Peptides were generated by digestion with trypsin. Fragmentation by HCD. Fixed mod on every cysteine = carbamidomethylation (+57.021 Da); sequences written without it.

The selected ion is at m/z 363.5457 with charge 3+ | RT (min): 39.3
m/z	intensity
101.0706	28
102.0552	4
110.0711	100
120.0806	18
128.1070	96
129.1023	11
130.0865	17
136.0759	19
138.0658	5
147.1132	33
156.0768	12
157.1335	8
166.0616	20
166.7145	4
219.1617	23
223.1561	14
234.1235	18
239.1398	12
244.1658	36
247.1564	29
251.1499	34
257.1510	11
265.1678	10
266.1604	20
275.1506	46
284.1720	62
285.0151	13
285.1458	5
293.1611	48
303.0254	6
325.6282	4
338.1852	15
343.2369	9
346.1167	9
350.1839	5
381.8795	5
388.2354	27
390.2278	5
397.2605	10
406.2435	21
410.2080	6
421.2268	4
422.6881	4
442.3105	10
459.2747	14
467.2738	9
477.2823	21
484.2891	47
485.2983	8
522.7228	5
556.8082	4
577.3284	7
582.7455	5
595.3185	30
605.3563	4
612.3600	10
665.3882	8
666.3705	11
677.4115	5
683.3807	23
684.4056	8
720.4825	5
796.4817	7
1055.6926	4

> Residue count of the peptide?
Its length is 9 residues.

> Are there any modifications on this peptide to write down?
Yes; acetylation on the N-terminus.

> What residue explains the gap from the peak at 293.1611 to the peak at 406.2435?
The gap comes to 113.0824. The residue that fits is leucine or isoleucine (L/I), residue mass 113.0841.

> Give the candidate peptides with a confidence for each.
(ac)-IHLAQSLHK (prob. 0.99)

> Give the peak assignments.
- y1 +K, 147.1132
- y2 +H, 284.1720
- y3 +L, 397.2605
- y4 +S, 484.2891
- y6 +AQ, 683.3807
- y7 +L, 796.4817
- y8 2+ +H, 467.2738
- b2 +(ac)-IH, 293.1611
- b3 +L, 406.2435
- b4 +A, 477.2823
- y1-H2O, 129.1023
- y1-NH3, 130.0865
- y2-H2O, 266.1604
- y5-NH3, 595.3185
- y7-NH3 2+, 390.2278
- b2-H2O, 275.1506
- b3-H2O, 388.2354
- b4-H2O, 459.2747
- a1, 128.1070
- a2, 265.1678
- internal-HL-CO, 223.1561
- internal-HL, 251.1499
- internal-SLH, 338.1852
- imm(Q), 101.0706
- imm(H), 110.0711

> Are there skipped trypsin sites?
Missed cleavages: none.

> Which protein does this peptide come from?
Exportin-2 (CSE1L, P55060), residues 926 to 934.

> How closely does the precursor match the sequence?
Referenced to the computed m/z of 363.5452, the error is +1.3 ppm.